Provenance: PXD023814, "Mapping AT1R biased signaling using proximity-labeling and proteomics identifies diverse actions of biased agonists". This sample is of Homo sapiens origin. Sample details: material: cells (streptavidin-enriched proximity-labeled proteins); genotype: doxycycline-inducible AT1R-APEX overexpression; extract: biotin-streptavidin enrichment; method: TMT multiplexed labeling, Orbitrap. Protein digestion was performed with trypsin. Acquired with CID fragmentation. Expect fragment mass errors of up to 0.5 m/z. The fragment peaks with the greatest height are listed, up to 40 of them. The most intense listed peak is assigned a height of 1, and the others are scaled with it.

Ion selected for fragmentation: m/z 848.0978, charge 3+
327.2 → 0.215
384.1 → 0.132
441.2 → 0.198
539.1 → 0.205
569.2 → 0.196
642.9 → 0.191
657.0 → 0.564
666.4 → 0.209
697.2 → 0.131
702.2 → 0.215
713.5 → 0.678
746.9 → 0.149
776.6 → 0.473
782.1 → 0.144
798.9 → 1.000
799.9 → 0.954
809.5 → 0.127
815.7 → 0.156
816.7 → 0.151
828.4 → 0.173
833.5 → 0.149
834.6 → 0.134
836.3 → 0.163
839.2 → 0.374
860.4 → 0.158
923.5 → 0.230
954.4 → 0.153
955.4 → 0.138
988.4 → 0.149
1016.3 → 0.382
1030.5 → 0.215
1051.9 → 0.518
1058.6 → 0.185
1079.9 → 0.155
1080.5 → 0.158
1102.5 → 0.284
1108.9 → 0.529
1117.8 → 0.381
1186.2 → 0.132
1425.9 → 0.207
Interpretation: [TMT6plex]-ELEQVC[Carbamidomethyl]NPIISGLYQGAGGPGPG - very high
Monoisotopic mass: 2541.2736 Da; Share of listed intensity explained: 51%; Bond coverage: 13 of 22; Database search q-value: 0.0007; From protein: Heat shock 70 kDa protein 1A (HSPA1A, P0DMV8); Precursor neutral mass: 2541.272 Da; Cleavage: one end was not made by the enzyme; Residues whose order the peaks leave open: E1-V5, P8-I9, G12-L13, P20-G23
Matched peaks: 327.2 -> y4, 384.1 -> y5, 441.2 -> y6, 569.2 -> y8, 657.0 -> b9++, 697.2 -> y9, 713.5 -> b10++, 776.6 -> b12-H2O++, 828.4 -> b5, 860.4 -> y10, 923.5 -> b14++, 988.4 -> b6, 1016.3 -> b16++, 1030.5 -> y12, 1051.9 -> b17++, 1080.5 -> b18++, 1102.5 -> b7, 1108.9 -> b19++, 1425.9 -> b10